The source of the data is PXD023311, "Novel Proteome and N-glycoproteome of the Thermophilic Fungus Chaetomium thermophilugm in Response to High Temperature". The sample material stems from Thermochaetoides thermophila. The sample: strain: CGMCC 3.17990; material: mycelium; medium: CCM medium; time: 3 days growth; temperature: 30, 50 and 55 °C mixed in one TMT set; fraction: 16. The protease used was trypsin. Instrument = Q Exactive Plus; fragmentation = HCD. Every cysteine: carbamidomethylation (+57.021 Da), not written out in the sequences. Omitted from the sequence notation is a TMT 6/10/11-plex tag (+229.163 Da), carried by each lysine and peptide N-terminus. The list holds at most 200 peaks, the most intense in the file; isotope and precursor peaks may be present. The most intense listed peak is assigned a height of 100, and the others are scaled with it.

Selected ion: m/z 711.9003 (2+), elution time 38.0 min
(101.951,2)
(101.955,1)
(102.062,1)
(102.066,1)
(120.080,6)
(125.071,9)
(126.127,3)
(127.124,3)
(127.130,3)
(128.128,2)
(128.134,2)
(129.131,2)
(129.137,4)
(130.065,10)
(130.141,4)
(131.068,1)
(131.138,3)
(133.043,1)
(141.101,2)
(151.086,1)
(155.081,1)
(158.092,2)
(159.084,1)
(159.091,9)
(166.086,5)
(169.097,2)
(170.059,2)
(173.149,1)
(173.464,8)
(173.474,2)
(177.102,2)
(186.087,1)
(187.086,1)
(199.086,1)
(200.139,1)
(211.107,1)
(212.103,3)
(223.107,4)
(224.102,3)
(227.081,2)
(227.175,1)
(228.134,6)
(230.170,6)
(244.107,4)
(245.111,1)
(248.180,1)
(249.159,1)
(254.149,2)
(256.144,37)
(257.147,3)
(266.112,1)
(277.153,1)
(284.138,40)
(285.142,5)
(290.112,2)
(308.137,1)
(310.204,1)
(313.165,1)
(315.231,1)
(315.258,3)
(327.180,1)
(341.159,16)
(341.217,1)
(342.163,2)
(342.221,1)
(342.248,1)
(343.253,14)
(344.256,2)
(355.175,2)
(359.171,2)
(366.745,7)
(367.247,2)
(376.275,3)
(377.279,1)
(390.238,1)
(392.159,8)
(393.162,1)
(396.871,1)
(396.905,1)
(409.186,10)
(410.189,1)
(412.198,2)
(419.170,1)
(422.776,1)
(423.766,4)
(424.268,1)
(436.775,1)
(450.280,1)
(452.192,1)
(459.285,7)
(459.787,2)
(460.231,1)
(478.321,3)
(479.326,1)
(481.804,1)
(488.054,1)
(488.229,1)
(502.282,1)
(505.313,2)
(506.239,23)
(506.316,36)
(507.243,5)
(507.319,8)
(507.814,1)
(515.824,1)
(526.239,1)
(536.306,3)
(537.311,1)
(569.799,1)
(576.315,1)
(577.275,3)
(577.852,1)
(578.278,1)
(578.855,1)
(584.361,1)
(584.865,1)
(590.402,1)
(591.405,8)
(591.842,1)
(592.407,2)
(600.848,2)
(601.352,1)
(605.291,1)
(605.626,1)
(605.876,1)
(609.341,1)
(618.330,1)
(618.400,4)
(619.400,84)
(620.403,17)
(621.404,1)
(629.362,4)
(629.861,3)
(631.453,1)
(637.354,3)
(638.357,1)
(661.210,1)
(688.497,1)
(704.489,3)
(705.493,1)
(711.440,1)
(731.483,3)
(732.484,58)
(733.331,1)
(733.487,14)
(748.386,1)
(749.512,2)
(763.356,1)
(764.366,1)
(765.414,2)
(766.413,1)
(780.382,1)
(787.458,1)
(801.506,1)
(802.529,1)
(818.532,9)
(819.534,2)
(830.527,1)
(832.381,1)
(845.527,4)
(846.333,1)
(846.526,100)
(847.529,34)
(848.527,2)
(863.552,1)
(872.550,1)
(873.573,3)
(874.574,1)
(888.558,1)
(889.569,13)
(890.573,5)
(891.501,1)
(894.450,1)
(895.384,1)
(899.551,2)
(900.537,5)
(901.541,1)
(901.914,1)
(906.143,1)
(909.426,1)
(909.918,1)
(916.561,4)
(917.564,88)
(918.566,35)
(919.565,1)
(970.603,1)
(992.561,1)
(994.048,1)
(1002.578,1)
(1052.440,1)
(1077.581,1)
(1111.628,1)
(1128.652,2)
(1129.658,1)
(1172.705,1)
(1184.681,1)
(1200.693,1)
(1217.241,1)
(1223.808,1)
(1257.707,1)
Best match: LYIINAPWGF
Confidence in the match: 99%
Theoretical neutral mass: 1421.7910 Da | Error: -3.5 ppm | Share of listed intensity explained: 80% | Bond coverage: 9 of 9 | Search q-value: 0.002 | Source protein: CRAL-TRIO domain-containing protein (CTHT_0016350, G0S286) | Protein positions: 218-227 | Measured neutral mass: 1421.786 Da | Specificity: one end was not made by the enzyme | Residues the ladder does not order: none
Annotation:
imm(F): 120.080
reporter: 126.127
reporter: 127.124
reporter: 127.130
reporter: 128.128
reporter: 128.134
reporter: 129.131
reporter: 129.137
reporter: 130.141
reporter: 131.138
internal AP-CO: 141.101
internal NA-CO: 158.092
imm(W): 159.091
y1: 166.086
internal AP: 169.097
internal NA: 186.087
internal IN-CO: 200.139
y2: 223.107
internal II: 227.175
internal IN: 228.134
tag ion: 230.170
internal WG: 244.107
internal WG isotope: 245.111
internal YI-CO: 249.159
internal PW-CO: 256.144
internal PW-CO isotope: 257.147
internal YI: 277.153
internal PW: 284.138
internal PW isotope: 285.142
a1: 315.258
internal PWG: 341.159
internal IIN: 341.217
internal PWG isotope: 342.163
internal IIN isotope: 342.221
b1: 343.253
b1 isotope: 344.256
internal APW: 355.175
internal YII: 390.238
y3: 409.186
y3 isotope: 410.189
internal APWG: 412.198
a2: 478.321
a2 isotope: 479.326
y4-H2O: 488.229
y4: 506.239
b2: 506.316
y4 isotope: 507.243
b2 isotope: 507.319
y5: 577.275
y5 isotope: 578.278
a3: 591.405
a3 isotope: 592.407
b3: 619.400
b3 isotope: 620.403
b3 2nd isotope: 621.404
a4: 704.489
a4 isotope: 705.493
b4: 732.484
b4 isotope: 733.487
a5: 818.532
a5 isotope: 819.534
b5: 846.526
b5 isotope: 847.529
b5 2nd isotope: 848.527
a6: 889.569
a6 isotope: 890.573
b6-H2O: 899.551
b6-NH3: 900.537
b6-NH3 isotope: 901.541
b6: 917.564
b6 isotope: 918.566
b6 2nd isotope: 919.565
a8: 1172.705
b8: 1200.693
b9: 1257.707